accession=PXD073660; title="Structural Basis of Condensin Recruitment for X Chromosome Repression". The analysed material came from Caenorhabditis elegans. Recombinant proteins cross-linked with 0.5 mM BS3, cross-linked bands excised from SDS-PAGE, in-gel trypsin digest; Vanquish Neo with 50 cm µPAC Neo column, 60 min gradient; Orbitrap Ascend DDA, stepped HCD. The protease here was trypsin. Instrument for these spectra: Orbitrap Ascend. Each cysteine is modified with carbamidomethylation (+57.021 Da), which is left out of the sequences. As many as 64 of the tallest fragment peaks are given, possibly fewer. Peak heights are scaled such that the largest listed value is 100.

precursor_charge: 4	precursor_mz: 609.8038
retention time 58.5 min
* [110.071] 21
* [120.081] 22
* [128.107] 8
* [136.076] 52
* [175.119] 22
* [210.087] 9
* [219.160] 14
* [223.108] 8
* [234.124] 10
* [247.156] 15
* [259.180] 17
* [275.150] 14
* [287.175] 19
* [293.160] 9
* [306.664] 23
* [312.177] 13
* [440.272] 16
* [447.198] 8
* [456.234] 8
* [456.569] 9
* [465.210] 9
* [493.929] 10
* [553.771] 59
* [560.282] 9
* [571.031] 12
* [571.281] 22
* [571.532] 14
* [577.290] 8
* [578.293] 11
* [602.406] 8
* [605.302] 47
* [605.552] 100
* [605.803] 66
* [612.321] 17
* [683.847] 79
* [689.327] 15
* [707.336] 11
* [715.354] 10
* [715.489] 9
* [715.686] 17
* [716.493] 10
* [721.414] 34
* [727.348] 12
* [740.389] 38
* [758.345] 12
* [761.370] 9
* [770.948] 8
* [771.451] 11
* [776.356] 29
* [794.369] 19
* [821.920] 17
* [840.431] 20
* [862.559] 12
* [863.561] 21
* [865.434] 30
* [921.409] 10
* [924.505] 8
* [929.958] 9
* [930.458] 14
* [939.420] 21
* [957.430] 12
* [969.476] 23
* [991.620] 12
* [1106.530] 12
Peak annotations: 605.55 = precursor-NH3++++ | 683.85 = y11++ | 605.80 = precursor-NH3++++ M+1 | 553.77 = y9++ | 136.08 = Imm-Y | 605.30 = precursor-H2O++++ | 740.39 = y12++ | 865.43 = y14++ | 776.36 = b7-H2O+ | 969.48 = y8+ | 306.66 = y5++ | 175.12 = y1+ | 571.28 = y19++++ M+1 | 120.08 = Imm-F | 939.42 = b8-H2O+ | 110.07 = Imm-H | 840.43 = y7+ | 794.37 = b7+ | 821.92 = y13++ | 715.69 = y18+++ M+1 | 612.32 = y5+ | 440.27 = y3+ | 689.33 = b6-H2O+ | 930.46 = y15++ M+1 | 571.53 = y19++++ M+2 | 275.15 = b2-H2O+ | 312.18 = y2+ | 957.43 = b8+ | 571.03 = y19++++ | 727.35 = y6+ | 1106.53 = y9+ | 578.29 = b5+ | 707.34 = b6+ | 493.93 = y12+++ | 715.35 = y18+++ | 293.16 = b2+ | 456.57 = y11+++ M+1 | 929.96 = y15++ | 560.28 = b5-H2O+ | 465.21 = b4+ | 128.11 = a1+ | 577.29 = y14+++ | 456.23 = y11+++ | 447.20 = b4-H2O+
Leading candidate: [+42.0106]-IHGDLESYIFLHELDGDKHR [70%]
Neutral mass: 2435.186 Da